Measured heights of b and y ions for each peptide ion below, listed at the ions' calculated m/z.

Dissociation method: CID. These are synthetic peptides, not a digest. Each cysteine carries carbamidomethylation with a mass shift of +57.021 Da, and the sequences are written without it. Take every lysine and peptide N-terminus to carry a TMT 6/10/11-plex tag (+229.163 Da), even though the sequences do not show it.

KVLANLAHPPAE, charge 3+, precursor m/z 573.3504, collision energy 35
- 219.098; 10 [y2]
- 294.218; 10 [b1^2+]
- 316.150; 100 [y3]
- 343.752; 20 [b2^2+]
- 400.294; 40 [b3^2+]
- 413.203; 940 [y4]
- 435.812; 170 [b4^2+]
- 492.834; 170 [b5^2+]
- 549.376; 280 [b6^2+]
- 550.262; 60 [y5]
- 584.895; 860 [b7^2+]
- 587.428; 10 [b1]
- 653.424; 1000 [b8^2+]
- 701.950; 20 [b9^2+]
- 1097.745; 20 [b6]
- 1168.782; 160 [b7]

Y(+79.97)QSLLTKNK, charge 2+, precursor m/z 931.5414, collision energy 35
- 376.276; 280 [y1]
- 473.200; 120 [b1]
- 474.816; 50 [y4^2+]
- 490.319; 140 [y2]
- 587.900; 180 [y6^2+]
- 601.258; 80 [b2]
- 631.416; 40 [y7^2+]
- 686.886; 60 [b7^2+]
- 688.290; 50 [b3]
- 695.445; 90 [y8^2+]
- 743.907; 1000 [b8^2+]
- 801.375; 140 [b4]
- 847.577; 290 [y3]
- 914.459; 410 [b5]
- 948.624; 260 [y4]
- 1015.506; 30 [b6]
- 1061.708; 280 [y5]
- 1174.792; 110 [y6]
- 1261.824; 100 [y7]
- 1372.764; 50 [b7]
- 1389.883; 100 [y8]
- 1486.807; 140 [b8]

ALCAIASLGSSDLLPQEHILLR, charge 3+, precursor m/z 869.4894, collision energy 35
- 288.203; 10 [y2]
- 301.207; 20 [b1]
- 401.287; 50 [y3]
- 414.291; 20 [b2]
- 503.296; 370 [y8^2+]
- 514.371; 40 [y4]
- 559.838; 50 [y9^2+]
- 574.322; 60 [b3]
- 616.380; 60 [y10^2+]
- 645.359; 140 [b4]
- 651.430; 90 [y5]
- 673.893; 20 [y11^2+]
- 717.409; 40 [y12^2+]
- 758.443; 210 [b5]
- 760.925; 40 [y13^2+]
- 780.473; 60 [y6]
- 789.436; 50 [y14^2+]
- 829.480; 240 [b6]
- 845.978; 20 [y15^2+]
- 889.494; 20 [y16^2+]
- 908.531; 40 [y7]
- 916.512; 120 [b7]
- 925.013; 20 [y17^2+]
- 981.555; 10 [y18^2+]
- 1005.584; 1000 [y8]
- 1029.596; 100 [b8]
- 1047.049; 60 [b18^2+]
- 1086.618; 40 [b9]
- 1097.089; 20 [y20^2+]
- 1103.591; 60 [b19^2+]
- 1118.668; 140 [y9]
- 1153.630; 20 [y21^2+]
- 1160.133; 80 [b20^2+]
- 1173.650; 30 [b10]
- 1216.675; 120 [b21^2+]
- 1231.752; 40 [y10]
- 1260.682; 10 [b11]
- 1346.779; 30 [y11]
- 1375.709; 90 [b12]
- 1433.811; 20 [y12]
- 1488.793; 40 [b13]
- 1520.843; 20 [y13]
- 1577.865; 30 [y14]
- 1601.877; 100 [b14]

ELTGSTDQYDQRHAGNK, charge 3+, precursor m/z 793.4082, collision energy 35
- 359.213; 90 [b1]
- 376.276; 40 [y1]
- 378.222; 30 [y5^2+]
- 456.272; 20 [y6^2+]
- 472.297; 60 [b2]
- 490.319; 20 [y2]
- 520.302; 1000 [y7^2+]
- 547.340; 100 [y3]
- 573.345; 50 [b3]
- 577.815; 20 [y8^2+]
- 618.377; 90 [y4]
- 630.366; 30 [b4]
- 659.347; 20 [y9^2+]
- 717.398; 40 [b5]
- 723.376; 660 [y10^2+]
- 755.436; 180 [y5]
- 812.394; 70 [b12^2+]
- 818.446; 20 [b6]
- 831.413; 30 [y12^2+]
- 874.929; 10 [y13^2+]
- 880.924; 10 [b13^2+]
- 903.440; 110 [y14^2+]
- 916.442; 50 [b14^2+]
- 933.473; 410 [b7]
- 944.953; 30 [b15^2+]
- 953.964; 140 [y15^2+]
- 1001.974; 30 [b16^2+]
- 1010.506; 160 [y16^2+]
- 1039.596; 40 [y7]
- 1061.531; 30 [b8]
- 1224.595; 20 [b9]
- 1339.621; 270 [b10]

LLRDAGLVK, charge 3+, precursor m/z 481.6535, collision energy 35
- 306.723; 141 [b3^2+]
- 343.254; 71 [b1]
- 364.237; 624 [b4^2+]
- 376.276; 577 [y1]
- 399.755; 71 [b5^2+]
- 428.266; 129 [b6^2+]
- 456.338; 82 [b2]
- 475.344; 471 [y2]
- 484.808; 47 [b7^2+]
- 494.311; 12 [y7^2+]
- 534.342; 165 [b8^2+]
- 550.853; 94 [y8^2+]
- 588.428; 82 [y3]
- 645.450; 1000 [y4]
- 716.487; 212 [y5]
- 727.466; 47 [b4]
- 831.514; 47 [y6]
- 855.525; 12 [b6]
- 968.609; 24 [b7]
- 1067.677; 35 [b8]

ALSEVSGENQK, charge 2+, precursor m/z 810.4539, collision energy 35
- 301.207; 300 [b1]
- 376.276; 260 [y1]
- 414.291; 330 [b2]
- 501.323; 210 [b3]
- 504.334; 140 [y2]
- 618.377; 490 [y3]
- 630.366; 880 [b4]
- 660.354; 30 [y10^2+]
- 729.434; 770 [b5]
- 747.420; 100 [y4]
- 804.441; 280 [y5]
- 816.466; 90 [b6]
- 873.488; 120 [b7]
- 891.473; 1000 [y6]
- 990.542; 590 [y7]
- 1002.531; 360 [b8]
- 1116.573; 140 [b9]
- 1119.584; 260 [y8]
- 1206.616; 610 [y9]
- 1244.632; 200 [b10]
- 1319.700; 340 [y10]

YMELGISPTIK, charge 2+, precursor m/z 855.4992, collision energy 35
- 376.276; 440 [y1]
- 393.234; 210 [b1]
- 489.360; 110 [y2]
- 524.274; 190 [b2]
- 590.407; 60 [y3]
- 653.317; 730 [b3]
- 687.460; 880 [y4]
- 766.401; 530 [b4]
- 774.492; 1000 [y5]
- 823.422; 520 [b5]
- 887.576; 180 [y6]
- 936.506; 720 [b6]
- 944.598; 640 [y7]
- 1023.538; 570 [b7]
- 1057.682; 380 [y8]
- 1186.724; 170 [y9]
- 1221.639; 70 [b9]
- 1317.765; 240 [y10]
- 1334.723; 140 [b10]

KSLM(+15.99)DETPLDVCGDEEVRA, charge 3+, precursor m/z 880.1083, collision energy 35
- 345.224; 125 [y3]
- 394.276; 83 [b3^2+]
- 474.267; 42 [y4]
- 525.307; 542 [b5^2+]
- 587.428; 125 [b1]
- 589.828; 333 [b6^2+]
- 603.310; 333 [y5]
- 631.788; 83 [y11^2+]
- 640.352; 542 [b7^2+]
- 680.314; 292 [y12^2+]
- 688.878; 42 [b8^2+]
- 718.337; 42 [y6]
- 730.838; 83 [y13^2+]
- 745.420; 125 [b9^2+]
- 775.358; 208 [y7]
- 787.544; 83 [b3]
- 802.934; 1000 [b10^2+]
- 852.468; 250 [b11^2+]
- 852.873; 625 [y15^2+]
- 932.483; 83 [b12^2+]
- 935.389; 417 [y8]
- 1018.508; 333 [b14^2+]
- 1034.457; 708 [y9]
- 1049.607; 42 [b5]
- 1083.029; 42 [b15^2+]
- 1147.550; 167 [b16^2+]
- 1149.484; 333 [y10]
- 1178.649; 42 [b6]
- 1262.568; 83 [y11]
- 1279.697; 167 [b7]
- 1359.621; 500 [y12]
- 1460.669; 83 [y13]
- 1589.711; 125 [y14]

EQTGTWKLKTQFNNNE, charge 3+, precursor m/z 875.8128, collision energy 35
- 359.213; 286 [b1]
- 487.271; 214 [b2]
- 588.319; 214 [b3]
- 637.258; 143 [y5]
- 645.341; 1000 [b4]
- 701.908; 571 [b8^2+]
- 746.388; 214 [b5]
- 765.316; 71 [y6]
- 847.486; 286 [y10^2+]
- 866.364; 143 [y7]
- 880.537; 286 [b9^2+]
- 931.061; 286 [b10^2+]
- 932.468; 214 [b6]
- 940.525; 214 [y11^2+]
- 991.049; 214 [y12^2+]
- 995.090; 929 [b11^2+]
- 1019.560; 357 [y13^2+]
- 1068.625; 429 [b12^2+]
- 1070.084; 357 [y14^2+]
- 1125.646; 1000 [b13^2+]
- 1134.113; 643 [y15^2+]
- 1182.668; 286 [b14^2+]
- 1223.622; 286 [y8]
- 1289.725; 143 [b7]
- 1336.706; 214 [y9]
- 1402.809; 71 [b8]

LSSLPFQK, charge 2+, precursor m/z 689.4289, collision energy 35
- 343.254; 160 [b1]
- 374.731; 10 [y4^2+]
- 376.276; 200 [y1]
- 430.286; 110 [b2]
- 431.273; 20 [y5^2+]
- 504.334; 90 [y2]
- 517.318; 300 [b3]
- 518.305; 80 [y7^2+]
- 630.402; 560 [b4]
- 651.403; 60 [y3]
- 727.455; 20 [b5]
- 748.456; 1000 [y4]
- 861.540; 120 [y5]
- 874.524; 50 [b6]
- 948.572; 110 [y6]
- 1002.582; 90 [b7]
- 1035.604; 300 [y7]

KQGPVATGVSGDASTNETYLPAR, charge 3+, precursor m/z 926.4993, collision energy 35
- 343.209; 230 [y3]
- 358.247; 10 [b2^2+]
- 386.758; 60 [b3^2+]
- 435.284; 20 [b4^2+]
- 456.293; 100 [y4]
- 484.818; 250 [b5^2+]
- 520.337; 360 [b6^2+]
- 532.772; 30 [y9^2+]
- 570.861; 350 [b7^2+]
- 587.428; 100 [b1]
- 599.371; 670 [b8^2+]
- 619.356; 110 [y5]
- 648.906; 610 [b9^2+]
- 692.422; 410 [b10^2+]
- 715.487; 60 [b2]
- 720.404; 200 [y6]
- 720.932; 110 [b11^2+]
- 741.347; 20 [y14^2+]
- 772.508; 30 [b3]
- 778.446; 1000 [b12^2+]
- 790.881; 40 [y15^2+]
- 813.964; 340 [b13^2+]
- 819.392; 20 [y16^2+]
- 849.446; 120 [y7]
- 857.480; 290 [b14^2+]
- 869.561; 40 [b4]
- 905.434; 130 [y18^2+]
- 908.004; 90 [b15^2+]
- 954.969; 10 [y19^2+]
- 963.489; 110 [y8]
- 965.026; 90 [b16^2+]
- 968.629; 70 [b5]
- 1029.547; 180 [b17^2+]
- 1039.666; 80 [b6]
- 1064.537; 120 [y9]
- 1080.071; 180 [b18^2+]
- 1096.035; 30 [y22^2+]
- 1140.714; 50 [b7]
- 1151.569; 290 [y10]
- 1161.603; 340 [b19^2+]
- 1197.736; 20 [b8]
- 1218.145; 570 [b20^2+]
- 1222.606; 290 [y11]
- 1266.671; 30 [b21^2+]
- 1296.804; 70 [b9]
- 1302.189; 100 [b22^2+]
- 1337.633; 90 [y12]
- 1383.836; 30 [b10]
- 1394.655; 200 [y13]
- 1481.687; 310 [y14]
- 1555.884; 20 [b12]
- 1580.755; 40 [y15]
- 1637.777; 100 [y16]
- 1713.954; 10 [b14]
- 1738.824; 70 [y17]
- 1809.861; 40 [y18]

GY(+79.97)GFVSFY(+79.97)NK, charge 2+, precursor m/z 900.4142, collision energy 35
- 287.192; 40 [b1]
- 376.276; 280 [y1]
- 490.319; 150 [y2]
- 530.221; 130 [b2]
- 587.243; 110 [b3]
- 635.807; 20 [y8^2+]
- 733.348; 200 [y3]
- 734.311; 340 [b4]
- 757.322; 10 [y9^2+]
- 833.380; 1000 [b5]
- 880.417; 240 [y4]
- 920.412; 20 [b6]
- 967.449; 870 [y5]
- 1066.517; 200 [y6]
- 1067.480; 120 [b7]
- 1213.586; 70 [y7]
- 1270.607; 110 [y8]
- 1310.510; 90 [b8]
- 1424.553; 140 [b9]
- 1513.637; 30 [y9]

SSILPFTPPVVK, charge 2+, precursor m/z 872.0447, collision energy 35
- 317.202; 30 [b1]
- 376.276; 180 [y1]
- 404.234; 120 [b2]
- 475.344; 70 [y2]
- 517.318; 420 [b3]
- 574.413; 10 [y3]
- 613.889; 10 [y9^2+]
- 630.402; 950 [b4]
- 670.431; 20 [y10^2+]
- 671.465; 70 [y4]
- 713.947; 30 [y11^2+]
- 727.455; 20 [b5]
- 768.518; 690 [y5]
- 874.524; 20 [b6]
- 975.571; 350 [b7]
- 1016.634; 40 [y7]
- 1113.687; 1000 [y8]
- 1226.771; 160 [y9]
- 1268.745; 20 [b10]
- 1339.855; 30 [y10]
- 1367.814; 60 [b11]
- 1426.887; 20 [y11]